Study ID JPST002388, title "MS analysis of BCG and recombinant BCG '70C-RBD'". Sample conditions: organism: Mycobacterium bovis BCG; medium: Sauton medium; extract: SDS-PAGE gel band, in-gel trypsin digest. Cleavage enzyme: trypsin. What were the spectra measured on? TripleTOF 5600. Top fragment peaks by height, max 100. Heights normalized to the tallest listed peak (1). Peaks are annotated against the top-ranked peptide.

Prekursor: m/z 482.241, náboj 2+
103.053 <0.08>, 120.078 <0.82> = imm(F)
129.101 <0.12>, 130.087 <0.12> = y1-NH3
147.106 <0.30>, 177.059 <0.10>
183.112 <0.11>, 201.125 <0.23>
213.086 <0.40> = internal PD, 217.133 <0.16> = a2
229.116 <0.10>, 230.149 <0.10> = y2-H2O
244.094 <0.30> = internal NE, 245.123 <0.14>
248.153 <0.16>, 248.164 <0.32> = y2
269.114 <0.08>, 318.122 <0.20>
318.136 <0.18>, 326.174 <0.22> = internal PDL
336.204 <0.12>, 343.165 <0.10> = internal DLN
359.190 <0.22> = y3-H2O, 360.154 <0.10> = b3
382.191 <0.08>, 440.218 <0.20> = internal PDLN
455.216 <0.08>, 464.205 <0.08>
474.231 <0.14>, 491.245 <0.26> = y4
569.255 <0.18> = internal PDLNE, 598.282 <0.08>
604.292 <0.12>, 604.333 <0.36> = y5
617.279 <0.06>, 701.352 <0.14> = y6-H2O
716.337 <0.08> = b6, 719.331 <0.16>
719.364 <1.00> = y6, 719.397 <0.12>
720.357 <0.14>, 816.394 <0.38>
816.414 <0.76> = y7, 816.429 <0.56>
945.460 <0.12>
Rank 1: FPDLNETK, firm
Mods: none | Molecular formula: C43H66N10O15 | Monoisotopic mass: 962.4709 Da | Intensity explained: 59% | Bonds covered: 5 of 7 | Neutral mass: 962.467 Da